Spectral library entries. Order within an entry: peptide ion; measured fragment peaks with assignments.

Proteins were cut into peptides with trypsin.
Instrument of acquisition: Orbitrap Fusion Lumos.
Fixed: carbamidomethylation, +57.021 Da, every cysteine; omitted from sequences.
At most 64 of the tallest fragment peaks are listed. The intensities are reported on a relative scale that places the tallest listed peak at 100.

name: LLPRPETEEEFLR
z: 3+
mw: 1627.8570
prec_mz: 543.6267
x: [175.1188,199.1802,227.1751,254.1608,435.2710,480.2557,564.3118,710.3472,839.3826,923.4464,968.4333,1115.4926,1149.5414,1385.6873,1402.6930,1515.7775]
h: [3,13,3,5,2,1,2,2,1,1,3,1,9,7,100,4]
assignment: ["y1","a2","b2","int. PR","y3","int. PRPE","y4","int. PRPETE",null,"y7",null,null,"y9",null,"y11","y12"]
Confidence: 0.99

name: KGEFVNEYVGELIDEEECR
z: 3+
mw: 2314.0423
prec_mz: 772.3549
x: [102.0548,110.0712,120.0806,129.1019,130.0856,136.0755,147.1128,159.0754,171.1123,175.1186,187.0710,199.1072,199.1801,203.0657,226.0811,229.0992,244.0929,245.0754,260.1963,274.1045,300.1537,318.1217,335.1485,371.1547,386.1415,407.1566,460.2736,464.1908,470.2256,526.2946,561.2971,575.3075,593.2326,629.2260,675.3411,688.3922,701.3411,704.2522,704.3854,722.2753,786.4639,801.4716,804.3887,819.2966,837.3013,900.5359,915.4979,939.4547,950.3872,967.4526,1015.5714,1063.4683,1066.5214,1072.5885,1073.5770,1095.5446,1123.5394,1173.6298,1174.6478,1249.5341,1252.5852,1270.6748,1270.6875,1365.6553]
h: [18,7,13,7,5,36,11,4,7,11,12,7,7,13,4,15,9,5,7,7,4,7,23,8,6,4,7,11,7,9,13,7,21,4,5,6,8,9,6,41,6,12,38,4,100,5,9,7,61,32,4,22,16,15,8,5,10,14,6,25,31,9,19,5]
assignment: ["Imm-E",null,"Imm-F",null,null,"Imm-Y",null,"int. GE-28",null,"y1","int. GE",null,null,null,"int. NE-18",null,"int. NE","int. DE",null,null,"int. GEL","y2-17","y2",null,null,"int. NEY",null,"y3",null,null,"b5",null,"y4",null,"b6",null,null,null,null,"y5",null,null,"b7","y6-18","y6",null,null,"a8","y7","b8",null,"y8","b9",null,null,"a10","b10",null,null,"y10","b11",null,null,"b12"]
Confidence: 0.99